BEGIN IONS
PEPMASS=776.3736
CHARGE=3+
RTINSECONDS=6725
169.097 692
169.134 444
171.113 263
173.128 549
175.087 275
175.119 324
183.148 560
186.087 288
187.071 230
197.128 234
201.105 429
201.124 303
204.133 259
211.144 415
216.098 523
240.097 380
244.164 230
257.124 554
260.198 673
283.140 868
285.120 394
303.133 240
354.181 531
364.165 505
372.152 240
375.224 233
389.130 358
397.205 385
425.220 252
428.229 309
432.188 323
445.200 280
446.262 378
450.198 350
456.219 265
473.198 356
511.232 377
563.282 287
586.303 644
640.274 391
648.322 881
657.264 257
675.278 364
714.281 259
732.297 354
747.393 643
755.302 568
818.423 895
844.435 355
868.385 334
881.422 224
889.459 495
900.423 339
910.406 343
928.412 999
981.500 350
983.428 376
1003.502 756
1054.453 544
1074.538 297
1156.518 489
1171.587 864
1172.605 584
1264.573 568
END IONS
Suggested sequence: N[Deamidated]GGSGVW[Oxidation]GPVPMPANAAVSDADLK [99%]
PTMs: deamidation on N1 and oxidation on W7
Elemental formula: C100H155N27O35S
Explained intensity: 47%
Organism: Cupriavidus metallidurans
Neutral mass: 2326.099 Da
Residues whose order the peaks leave open: N1-V6, P9-V10, P11-M12, S19-D20, L23-K24
Assigned peaks:
  257.124 int(ANA)
  260.198 y2
  283.140 int(PAN)
  375.224 y3
  389.130 int(SDAD)
  425.220 int(PVPM)
  446.262 y4
  473.198 b6
  511.232 int(PMPAN)
  586.303 y12^2
  648.322 y6
  657.264 b7-18
  675.278 b7
  714.281 b8-18
  732.297 b8
  747.393 y7
  818.423 y8
  889.459 y9
  900.423 a10
  910.406 b10-18
  928.412 b10
  1003.502 y10
  1074.538 y11
  1156.518 b12
  1171.587 y12

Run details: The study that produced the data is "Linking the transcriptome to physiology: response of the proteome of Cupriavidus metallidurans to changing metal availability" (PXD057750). Species sampled: Cupriavidus metallidurans CH34. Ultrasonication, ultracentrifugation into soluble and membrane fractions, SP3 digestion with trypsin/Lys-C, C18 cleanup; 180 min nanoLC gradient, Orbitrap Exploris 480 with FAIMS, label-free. Conditions of this sample: medium: Tris-buffered mineral salt medium with sodium gluconate. Protein cleavage by trypsin. Instrument = Orbitrap Exploris 480; fragmentation = HCD.